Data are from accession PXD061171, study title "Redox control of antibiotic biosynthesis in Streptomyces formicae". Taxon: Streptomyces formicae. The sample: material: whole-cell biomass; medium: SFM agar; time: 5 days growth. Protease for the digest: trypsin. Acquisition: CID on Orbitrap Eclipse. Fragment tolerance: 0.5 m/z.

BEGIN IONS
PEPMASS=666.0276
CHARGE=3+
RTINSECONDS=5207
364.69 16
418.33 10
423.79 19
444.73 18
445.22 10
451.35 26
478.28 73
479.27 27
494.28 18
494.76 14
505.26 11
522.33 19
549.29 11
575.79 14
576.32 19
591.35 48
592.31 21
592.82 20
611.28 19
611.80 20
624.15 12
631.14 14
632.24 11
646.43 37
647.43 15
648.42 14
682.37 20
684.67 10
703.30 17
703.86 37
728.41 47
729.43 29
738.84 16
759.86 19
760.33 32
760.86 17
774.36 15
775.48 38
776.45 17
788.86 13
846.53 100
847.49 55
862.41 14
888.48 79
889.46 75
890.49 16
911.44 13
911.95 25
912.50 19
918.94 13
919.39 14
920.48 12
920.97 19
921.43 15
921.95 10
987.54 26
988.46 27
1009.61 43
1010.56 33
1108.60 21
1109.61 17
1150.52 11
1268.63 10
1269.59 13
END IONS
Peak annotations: y4 = 478.28, y5 = 591.35, y6 = 728.41, y7 = 888.48, y7²⁺ = 444.73, y8 = 987.54, y8²⁺ = 494.28, y9 = 1150.52, y9²⁺ = 575.79, y10²⁺ = 611.80, b1 = 418.33, b3 = 646.43, b4 = 775.48, b5 = 846.53, b6 = 1009.61, b7 = 1108.60, b8 = 1268.63, b9²⁺ = 703.30, b10²⁺ = 760.33, b13²⁺ = 911.44, y4 13C = 479.27, y5 13C = 592.31, b3 13C = 647.43, y6 13C = 729.43, b4 13C = 776.45, b5 13C = 847.49, b6 13C = 1010.56, b7 13C = 1109.61
Best match: (+304.21)-ILDEAYVC(+57.02)HLGFVR
ID confidence: secure
Lower-ranked matches: -
Elemental formula: C85[13C]7H143N21[15N]2O24S | Monoisotopic mass: 1995.0573 Da | Matched intensity: 57% | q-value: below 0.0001 | Source protein: Pyridoxamine 5'-phosphate oxidase (KY5_1090, A0A291Q3L3) | Location: 43-56 | Observed mass: 1995.061 Da | Order taken from the database: L2-D3, G11-V13